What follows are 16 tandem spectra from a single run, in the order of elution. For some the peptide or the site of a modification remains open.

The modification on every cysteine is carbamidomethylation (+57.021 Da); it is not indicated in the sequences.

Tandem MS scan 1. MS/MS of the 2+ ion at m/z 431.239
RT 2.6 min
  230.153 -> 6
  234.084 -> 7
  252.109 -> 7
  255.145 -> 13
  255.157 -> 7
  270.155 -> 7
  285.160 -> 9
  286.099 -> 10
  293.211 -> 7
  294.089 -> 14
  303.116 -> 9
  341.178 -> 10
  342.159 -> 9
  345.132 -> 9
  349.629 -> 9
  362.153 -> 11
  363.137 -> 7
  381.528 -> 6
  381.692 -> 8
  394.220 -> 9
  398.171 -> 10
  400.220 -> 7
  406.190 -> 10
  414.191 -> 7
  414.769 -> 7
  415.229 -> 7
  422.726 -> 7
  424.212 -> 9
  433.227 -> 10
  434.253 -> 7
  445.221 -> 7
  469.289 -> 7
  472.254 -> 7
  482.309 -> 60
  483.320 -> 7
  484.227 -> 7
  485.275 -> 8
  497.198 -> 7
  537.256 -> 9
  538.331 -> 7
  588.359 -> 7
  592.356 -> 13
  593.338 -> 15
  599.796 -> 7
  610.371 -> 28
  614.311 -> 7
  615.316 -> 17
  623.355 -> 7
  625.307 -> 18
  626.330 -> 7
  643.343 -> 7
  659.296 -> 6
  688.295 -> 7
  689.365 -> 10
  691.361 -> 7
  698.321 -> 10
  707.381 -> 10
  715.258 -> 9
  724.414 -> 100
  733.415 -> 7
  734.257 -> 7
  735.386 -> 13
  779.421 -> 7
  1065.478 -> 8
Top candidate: HNQPIPR
Posterior probability: 60%
Alternatives: none of these (prob. 40%)
Ions assigned:
b2: 252.109
y2-17: 255.145
b3-18: 362.153
b3-17: 363.137
precursor-17^2: 422.726
y4: 482.309
y5-17: 593.338
y5: 610.371
y6-17: 707.381
y6: 724.414

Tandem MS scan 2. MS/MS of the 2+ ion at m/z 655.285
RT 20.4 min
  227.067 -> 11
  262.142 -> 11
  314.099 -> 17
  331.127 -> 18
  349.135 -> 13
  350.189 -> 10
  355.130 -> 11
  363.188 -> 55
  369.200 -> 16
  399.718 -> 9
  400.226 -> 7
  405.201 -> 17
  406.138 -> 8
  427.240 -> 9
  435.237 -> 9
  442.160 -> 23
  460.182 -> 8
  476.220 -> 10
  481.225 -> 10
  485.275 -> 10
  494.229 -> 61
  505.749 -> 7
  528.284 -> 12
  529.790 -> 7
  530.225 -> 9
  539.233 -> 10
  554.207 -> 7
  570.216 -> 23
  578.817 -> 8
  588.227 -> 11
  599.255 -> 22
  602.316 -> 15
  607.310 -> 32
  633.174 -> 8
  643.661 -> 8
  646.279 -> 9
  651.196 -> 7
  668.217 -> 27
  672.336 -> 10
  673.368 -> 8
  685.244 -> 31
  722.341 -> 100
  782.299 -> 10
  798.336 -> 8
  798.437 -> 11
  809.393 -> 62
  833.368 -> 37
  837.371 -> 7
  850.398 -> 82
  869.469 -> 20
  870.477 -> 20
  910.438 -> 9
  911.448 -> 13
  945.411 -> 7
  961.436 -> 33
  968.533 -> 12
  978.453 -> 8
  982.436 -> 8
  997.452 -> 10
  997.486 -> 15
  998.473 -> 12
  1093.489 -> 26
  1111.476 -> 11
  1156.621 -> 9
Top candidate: no reliable match

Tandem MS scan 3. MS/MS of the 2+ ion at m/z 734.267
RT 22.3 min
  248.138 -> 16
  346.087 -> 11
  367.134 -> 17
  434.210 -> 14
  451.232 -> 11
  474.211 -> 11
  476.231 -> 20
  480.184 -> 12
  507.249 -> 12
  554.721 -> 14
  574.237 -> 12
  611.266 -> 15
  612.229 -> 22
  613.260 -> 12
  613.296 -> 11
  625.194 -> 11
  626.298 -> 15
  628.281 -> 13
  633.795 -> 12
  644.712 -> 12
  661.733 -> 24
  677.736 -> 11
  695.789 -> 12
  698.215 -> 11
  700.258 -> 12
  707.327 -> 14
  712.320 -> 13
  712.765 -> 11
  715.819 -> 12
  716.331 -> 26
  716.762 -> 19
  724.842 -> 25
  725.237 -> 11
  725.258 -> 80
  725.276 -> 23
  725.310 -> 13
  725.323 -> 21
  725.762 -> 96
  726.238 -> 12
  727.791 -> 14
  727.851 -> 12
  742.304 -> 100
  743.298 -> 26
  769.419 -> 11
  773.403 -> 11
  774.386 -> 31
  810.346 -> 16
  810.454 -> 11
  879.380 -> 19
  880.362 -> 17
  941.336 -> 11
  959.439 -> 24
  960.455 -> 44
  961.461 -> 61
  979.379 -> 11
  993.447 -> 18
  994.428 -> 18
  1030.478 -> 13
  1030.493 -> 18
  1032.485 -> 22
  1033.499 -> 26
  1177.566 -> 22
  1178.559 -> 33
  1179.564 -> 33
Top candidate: EDDDNHMEFCR
Posterior probability: 70%
Alternatives: none of these (prob. 30%)
Ions assigned:
y8^2: 554.721
y4: 611.266
y9^2: 612.229
precursor-18^2: 725.258
y5-17: 725.276
precursor-17^2: 725.762
b6: 726.238
y5: 742.304

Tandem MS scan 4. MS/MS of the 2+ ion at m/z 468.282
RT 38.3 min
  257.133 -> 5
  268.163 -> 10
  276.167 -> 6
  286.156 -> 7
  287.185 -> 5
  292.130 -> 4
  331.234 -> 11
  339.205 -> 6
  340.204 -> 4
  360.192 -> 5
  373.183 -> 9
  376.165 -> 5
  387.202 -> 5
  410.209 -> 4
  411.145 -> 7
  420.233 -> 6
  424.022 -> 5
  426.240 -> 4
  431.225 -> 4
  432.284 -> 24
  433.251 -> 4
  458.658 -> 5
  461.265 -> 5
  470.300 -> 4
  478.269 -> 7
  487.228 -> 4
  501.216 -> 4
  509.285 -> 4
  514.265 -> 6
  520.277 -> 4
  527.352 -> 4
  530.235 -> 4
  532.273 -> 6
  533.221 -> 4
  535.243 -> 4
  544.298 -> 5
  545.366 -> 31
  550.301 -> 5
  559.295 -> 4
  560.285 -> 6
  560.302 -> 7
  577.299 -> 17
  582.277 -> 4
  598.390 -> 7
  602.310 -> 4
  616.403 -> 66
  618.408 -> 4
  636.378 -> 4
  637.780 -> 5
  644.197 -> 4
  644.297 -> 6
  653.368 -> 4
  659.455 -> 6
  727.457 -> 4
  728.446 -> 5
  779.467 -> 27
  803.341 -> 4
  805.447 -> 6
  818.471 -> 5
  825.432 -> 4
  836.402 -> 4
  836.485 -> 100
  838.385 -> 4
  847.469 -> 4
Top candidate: VGYALTAIK
Posterior probability: 98%
Molecular formula: C44H74N10O12 | Calculated mass: 934.5488 Da | Residues whose order the peaks leave open: A7-K9
Ions assigned:
internal-GYA: 292.130
y3: 331.234
y4: 432.284
y5-18: 527.352
y5: 545.366
y6-18: 598.390
y6: 616.403
y7: 779.467
y8-18: 818.471
y8: 836.485

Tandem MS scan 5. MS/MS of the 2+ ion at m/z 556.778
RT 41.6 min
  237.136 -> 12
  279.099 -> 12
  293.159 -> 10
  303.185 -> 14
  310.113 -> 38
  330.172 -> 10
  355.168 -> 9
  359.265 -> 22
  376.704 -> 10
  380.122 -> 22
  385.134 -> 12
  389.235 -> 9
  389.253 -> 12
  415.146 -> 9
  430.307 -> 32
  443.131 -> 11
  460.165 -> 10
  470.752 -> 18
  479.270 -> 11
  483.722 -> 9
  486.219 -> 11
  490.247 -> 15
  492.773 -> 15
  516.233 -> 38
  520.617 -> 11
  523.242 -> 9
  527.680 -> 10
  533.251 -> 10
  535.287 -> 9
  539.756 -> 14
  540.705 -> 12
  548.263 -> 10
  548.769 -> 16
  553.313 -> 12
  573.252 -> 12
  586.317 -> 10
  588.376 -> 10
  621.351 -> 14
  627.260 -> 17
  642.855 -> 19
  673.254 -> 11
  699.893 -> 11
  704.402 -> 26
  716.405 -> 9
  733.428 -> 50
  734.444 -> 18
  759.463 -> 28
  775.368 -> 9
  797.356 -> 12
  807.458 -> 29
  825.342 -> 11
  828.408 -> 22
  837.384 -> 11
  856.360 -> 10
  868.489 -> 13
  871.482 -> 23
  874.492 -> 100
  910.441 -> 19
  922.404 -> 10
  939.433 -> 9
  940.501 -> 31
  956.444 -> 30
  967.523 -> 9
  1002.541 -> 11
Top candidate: unassigned

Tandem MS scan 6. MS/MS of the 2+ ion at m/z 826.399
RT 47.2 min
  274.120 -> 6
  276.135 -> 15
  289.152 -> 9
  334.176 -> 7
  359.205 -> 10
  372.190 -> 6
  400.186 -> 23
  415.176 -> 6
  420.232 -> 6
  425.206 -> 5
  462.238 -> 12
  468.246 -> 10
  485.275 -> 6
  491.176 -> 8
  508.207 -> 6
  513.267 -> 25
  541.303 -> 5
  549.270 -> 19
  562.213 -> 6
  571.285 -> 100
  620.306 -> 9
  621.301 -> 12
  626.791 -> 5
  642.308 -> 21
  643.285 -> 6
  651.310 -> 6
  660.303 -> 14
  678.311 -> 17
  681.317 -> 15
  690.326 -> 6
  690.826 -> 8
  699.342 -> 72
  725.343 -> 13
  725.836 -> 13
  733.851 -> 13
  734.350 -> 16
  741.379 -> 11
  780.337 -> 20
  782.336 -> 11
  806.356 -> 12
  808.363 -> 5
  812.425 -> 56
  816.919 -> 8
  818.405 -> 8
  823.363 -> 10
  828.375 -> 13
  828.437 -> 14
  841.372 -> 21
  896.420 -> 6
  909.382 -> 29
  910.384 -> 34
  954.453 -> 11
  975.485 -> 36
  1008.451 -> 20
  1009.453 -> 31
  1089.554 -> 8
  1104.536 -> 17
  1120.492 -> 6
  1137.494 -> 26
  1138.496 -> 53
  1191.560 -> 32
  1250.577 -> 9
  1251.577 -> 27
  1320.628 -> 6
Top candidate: unassigned

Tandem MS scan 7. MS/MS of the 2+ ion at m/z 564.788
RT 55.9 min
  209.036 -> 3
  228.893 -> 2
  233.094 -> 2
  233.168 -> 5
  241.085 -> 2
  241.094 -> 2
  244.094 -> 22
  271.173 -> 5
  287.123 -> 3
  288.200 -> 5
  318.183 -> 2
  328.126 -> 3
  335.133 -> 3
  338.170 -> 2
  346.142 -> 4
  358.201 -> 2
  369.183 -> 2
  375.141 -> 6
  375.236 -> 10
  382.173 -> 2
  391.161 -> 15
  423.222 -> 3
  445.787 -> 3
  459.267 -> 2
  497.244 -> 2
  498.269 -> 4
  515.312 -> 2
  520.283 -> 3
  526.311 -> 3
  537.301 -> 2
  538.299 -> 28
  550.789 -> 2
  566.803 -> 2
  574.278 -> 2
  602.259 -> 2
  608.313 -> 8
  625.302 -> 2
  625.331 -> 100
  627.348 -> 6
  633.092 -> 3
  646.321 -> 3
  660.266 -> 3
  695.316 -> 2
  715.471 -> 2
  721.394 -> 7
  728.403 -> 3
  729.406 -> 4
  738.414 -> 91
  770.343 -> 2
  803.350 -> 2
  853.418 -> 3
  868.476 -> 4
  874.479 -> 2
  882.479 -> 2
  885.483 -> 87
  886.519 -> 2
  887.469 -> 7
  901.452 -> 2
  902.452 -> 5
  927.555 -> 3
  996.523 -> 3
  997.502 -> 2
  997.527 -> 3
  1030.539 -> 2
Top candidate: DQFLSYSLR
Posterior probability: 95%
Molecular formula: C51H77N13O16 | Calculated mass: 1127.5611 Da | Residues whose order the peaks leave open: D1-Q2, L8-R9
Ions assigned:
b2: 244.094
y2-17: 271.173
y2: 288.200
y3: 375.236
b3: 391.161
y8-18^2: 498.269
y4: 538.299
y5: 625.331
y6-17: 721.394
y6: 738.414
y7: 885.483
y8-17: 996.523
y8-17+i: 997.527

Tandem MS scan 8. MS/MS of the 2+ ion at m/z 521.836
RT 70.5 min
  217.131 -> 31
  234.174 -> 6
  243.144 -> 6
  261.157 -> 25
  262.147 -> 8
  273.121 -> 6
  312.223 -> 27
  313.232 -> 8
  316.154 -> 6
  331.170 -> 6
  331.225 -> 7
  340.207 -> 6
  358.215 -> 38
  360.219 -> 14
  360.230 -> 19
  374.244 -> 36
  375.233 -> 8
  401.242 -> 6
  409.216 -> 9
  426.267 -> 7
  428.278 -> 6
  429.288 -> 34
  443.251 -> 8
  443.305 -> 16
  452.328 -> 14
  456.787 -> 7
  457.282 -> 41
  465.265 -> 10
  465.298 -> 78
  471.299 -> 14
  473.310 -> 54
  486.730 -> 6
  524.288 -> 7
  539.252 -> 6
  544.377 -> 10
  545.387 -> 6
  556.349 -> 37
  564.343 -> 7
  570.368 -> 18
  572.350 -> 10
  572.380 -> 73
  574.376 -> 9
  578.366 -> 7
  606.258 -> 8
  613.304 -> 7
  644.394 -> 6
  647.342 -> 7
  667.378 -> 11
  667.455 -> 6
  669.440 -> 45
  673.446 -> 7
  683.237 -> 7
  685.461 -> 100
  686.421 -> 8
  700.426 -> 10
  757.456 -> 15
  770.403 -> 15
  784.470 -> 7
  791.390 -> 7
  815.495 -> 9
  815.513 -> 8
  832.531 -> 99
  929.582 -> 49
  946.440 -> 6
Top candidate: LPFIVVLNK
Posterior probability: 95%
Molecular formula: C52H87N11O11 | Calculated mass: 1041.6587 Da | Residues whose order the peaks leave open: N8-K9
Ions assigned:
y2-18: 243.144
y2: 261.157
b3-18: 340.207
b3: 358.215
internal-FIV: 360.230
y3: 374.244
a4: 443.305
y8-17^2: 456.787
internal-PFIV: 457.282
y8^2: 465.298
b4: 471.299
y4: 473.310
internal-PFIVV: 556.349
b5: 570.368
y5: 572.380
b6: 669.440
y6: 685.461
y7-17: 815.513
y7: 832.531
y8: 929.582

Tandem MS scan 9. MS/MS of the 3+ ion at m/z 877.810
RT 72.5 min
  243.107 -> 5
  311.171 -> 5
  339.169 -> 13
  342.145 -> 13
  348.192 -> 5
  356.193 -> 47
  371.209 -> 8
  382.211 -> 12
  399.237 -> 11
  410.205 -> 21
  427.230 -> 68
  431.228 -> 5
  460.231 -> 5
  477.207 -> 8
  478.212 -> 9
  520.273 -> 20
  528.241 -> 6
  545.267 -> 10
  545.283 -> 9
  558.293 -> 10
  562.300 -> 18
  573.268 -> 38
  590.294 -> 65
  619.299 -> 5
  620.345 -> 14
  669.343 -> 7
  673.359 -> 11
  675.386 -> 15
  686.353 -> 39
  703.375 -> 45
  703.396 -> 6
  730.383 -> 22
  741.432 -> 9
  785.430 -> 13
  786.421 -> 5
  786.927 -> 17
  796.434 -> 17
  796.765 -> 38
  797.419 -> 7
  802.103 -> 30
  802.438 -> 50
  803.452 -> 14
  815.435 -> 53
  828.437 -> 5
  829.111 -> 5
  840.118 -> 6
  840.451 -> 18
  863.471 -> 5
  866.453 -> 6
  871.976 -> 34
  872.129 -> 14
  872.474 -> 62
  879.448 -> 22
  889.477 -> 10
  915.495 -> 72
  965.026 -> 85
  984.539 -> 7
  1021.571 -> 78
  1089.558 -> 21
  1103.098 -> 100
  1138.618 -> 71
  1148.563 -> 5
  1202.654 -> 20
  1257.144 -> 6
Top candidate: none found

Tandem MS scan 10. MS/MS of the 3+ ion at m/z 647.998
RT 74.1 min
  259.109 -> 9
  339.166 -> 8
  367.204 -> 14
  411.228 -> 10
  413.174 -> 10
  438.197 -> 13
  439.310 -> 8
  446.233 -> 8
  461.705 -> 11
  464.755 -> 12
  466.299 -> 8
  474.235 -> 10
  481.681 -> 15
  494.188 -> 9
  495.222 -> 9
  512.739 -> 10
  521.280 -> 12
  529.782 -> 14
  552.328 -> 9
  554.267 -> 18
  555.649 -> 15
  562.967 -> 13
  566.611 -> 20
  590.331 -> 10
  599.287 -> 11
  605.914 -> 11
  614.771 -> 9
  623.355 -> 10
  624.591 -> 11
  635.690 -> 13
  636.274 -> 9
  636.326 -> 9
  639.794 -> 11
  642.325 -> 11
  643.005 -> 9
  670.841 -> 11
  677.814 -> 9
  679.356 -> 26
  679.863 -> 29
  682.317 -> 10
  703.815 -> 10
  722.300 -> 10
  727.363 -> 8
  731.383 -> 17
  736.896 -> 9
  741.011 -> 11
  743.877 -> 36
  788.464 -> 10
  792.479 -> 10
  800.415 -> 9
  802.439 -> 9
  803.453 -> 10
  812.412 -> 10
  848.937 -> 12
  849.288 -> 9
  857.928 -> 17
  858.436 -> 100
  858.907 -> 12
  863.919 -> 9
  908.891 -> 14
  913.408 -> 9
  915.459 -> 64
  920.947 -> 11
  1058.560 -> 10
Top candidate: none found

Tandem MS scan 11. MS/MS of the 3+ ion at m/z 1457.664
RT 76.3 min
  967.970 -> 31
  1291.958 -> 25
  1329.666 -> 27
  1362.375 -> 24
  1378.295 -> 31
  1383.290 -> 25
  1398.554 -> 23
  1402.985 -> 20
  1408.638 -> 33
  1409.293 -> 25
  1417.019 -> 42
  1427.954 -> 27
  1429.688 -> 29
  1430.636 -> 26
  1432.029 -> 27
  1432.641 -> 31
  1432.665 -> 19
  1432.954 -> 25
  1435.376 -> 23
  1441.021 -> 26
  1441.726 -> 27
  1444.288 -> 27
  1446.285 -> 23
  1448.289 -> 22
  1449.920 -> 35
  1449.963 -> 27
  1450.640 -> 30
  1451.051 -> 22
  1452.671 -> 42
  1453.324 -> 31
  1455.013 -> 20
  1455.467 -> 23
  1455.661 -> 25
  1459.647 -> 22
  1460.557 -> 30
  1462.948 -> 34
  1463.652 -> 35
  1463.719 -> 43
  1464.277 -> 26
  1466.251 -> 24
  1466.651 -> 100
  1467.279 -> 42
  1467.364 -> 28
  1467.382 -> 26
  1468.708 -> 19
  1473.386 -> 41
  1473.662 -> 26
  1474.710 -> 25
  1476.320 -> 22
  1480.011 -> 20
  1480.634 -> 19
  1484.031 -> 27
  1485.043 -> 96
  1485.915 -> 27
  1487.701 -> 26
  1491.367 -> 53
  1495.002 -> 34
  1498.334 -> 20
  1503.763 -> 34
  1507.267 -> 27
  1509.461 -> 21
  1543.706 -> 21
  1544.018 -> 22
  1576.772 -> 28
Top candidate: not identified

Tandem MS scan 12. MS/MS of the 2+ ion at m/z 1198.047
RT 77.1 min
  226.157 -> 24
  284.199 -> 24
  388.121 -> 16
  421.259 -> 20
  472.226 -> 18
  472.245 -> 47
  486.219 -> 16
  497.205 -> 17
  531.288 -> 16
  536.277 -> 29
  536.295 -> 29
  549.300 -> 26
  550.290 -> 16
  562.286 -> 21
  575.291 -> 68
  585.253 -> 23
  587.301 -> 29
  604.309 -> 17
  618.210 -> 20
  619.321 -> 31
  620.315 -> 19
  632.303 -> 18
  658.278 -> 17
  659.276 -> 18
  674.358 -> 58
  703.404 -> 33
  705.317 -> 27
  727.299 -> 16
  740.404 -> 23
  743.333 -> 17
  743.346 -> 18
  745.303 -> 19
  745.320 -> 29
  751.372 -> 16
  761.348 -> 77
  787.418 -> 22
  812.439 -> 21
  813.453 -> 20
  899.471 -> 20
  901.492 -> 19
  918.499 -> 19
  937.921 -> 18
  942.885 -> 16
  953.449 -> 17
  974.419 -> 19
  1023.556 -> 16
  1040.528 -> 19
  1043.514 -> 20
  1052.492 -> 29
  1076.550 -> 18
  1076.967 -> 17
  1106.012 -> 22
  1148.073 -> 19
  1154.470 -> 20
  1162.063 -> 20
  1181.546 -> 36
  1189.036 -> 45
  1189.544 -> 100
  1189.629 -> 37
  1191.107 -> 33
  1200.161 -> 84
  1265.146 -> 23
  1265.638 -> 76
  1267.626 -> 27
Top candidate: unknown

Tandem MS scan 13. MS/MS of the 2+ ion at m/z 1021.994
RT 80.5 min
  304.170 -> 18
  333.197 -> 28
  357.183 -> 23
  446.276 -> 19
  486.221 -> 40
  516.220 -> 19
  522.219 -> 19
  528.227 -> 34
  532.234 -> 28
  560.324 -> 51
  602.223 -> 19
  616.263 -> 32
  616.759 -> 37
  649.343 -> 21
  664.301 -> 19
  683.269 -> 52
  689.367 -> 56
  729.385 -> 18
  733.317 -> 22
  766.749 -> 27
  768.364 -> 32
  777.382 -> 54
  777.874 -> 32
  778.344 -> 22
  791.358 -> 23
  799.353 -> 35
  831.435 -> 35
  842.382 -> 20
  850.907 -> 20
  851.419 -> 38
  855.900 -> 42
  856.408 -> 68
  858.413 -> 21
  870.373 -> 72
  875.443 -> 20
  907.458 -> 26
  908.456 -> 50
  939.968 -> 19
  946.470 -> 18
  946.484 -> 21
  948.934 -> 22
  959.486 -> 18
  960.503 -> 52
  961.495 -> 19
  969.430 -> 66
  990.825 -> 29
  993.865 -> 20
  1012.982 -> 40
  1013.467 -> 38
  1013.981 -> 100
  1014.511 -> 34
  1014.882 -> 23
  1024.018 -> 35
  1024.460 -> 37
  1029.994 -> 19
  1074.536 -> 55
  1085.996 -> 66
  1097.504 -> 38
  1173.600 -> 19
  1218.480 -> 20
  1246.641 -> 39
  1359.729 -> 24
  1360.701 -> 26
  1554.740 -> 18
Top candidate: unknown

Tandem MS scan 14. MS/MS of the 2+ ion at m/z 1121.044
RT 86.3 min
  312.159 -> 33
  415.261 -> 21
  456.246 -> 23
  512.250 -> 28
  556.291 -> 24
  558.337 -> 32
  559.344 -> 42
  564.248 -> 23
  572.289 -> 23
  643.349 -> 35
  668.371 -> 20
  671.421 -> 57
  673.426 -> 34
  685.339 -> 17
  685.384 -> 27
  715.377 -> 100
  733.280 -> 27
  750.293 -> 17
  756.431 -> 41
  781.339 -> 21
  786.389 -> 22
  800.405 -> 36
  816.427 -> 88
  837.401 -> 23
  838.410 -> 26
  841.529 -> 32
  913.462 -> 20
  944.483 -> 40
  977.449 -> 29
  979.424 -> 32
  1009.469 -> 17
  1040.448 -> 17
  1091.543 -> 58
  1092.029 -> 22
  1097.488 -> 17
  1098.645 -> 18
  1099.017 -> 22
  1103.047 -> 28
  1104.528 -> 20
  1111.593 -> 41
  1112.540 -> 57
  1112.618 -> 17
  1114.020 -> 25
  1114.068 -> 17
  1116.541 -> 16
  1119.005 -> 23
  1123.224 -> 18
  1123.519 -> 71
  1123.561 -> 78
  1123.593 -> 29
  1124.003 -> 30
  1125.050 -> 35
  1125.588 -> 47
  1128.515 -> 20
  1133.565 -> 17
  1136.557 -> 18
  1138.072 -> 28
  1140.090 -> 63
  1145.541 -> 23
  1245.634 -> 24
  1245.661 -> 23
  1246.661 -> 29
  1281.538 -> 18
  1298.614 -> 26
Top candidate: none found

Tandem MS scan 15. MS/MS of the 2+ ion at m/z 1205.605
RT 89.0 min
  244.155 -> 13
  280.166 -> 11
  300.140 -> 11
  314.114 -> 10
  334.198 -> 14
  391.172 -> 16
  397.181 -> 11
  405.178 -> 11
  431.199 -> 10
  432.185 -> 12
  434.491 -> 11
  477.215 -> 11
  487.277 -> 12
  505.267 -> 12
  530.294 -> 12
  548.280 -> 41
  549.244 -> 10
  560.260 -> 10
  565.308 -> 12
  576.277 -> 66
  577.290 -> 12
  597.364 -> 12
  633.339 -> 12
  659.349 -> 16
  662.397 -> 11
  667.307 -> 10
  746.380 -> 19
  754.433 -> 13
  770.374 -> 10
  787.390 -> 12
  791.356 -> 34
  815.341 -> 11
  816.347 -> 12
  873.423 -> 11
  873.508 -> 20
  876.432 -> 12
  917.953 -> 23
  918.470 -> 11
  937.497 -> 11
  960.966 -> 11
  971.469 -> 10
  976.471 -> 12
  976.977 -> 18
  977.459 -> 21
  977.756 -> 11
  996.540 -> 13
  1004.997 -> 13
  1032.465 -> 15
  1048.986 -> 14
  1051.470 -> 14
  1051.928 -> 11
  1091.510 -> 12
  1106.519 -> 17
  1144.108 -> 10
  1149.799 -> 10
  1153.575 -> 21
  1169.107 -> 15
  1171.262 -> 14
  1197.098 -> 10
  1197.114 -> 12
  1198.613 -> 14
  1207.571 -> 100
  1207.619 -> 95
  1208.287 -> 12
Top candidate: none found

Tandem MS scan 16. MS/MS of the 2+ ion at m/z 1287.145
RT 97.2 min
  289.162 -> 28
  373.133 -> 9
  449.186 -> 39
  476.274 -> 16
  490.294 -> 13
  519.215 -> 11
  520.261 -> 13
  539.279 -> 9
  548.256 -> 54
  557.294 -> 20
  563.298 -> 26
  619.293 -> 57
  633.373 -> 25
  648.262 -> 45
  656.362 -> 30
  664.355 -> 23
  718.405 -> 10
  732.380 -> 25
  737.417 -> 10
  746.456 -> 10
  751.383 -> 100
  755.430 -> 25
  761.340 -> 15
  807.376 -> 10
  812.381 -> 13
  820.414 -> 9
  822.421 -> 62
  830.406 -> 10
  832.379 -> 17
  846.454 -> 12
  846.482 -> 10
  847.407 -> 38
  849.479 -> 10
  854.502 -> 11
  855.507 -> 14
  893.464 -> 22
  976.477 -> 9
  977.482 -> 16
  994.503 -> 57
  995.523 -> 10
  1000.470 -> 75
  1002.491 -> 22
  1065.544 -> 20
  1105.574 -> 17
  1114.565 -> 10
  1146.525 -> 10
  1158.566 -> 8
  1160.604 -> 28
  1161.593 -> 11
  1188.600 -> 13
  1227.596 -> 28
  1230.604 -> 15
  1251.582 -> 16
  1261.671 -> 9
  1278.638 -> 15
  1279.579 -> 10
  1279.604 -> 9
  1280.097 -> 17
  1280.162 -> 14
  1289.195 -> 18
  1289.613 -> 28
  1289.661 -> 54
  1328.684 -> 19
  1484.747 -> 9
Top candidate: no peptide assigned

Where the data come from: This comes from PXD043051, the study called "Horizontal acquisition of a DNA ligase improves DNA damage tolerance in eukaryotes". Sample species: Adineta vaga. Recorded for this sample: material: whole animal soluble protein extract. The proteins underwent trypsin digestion. MS instrument: timsTOF Pro.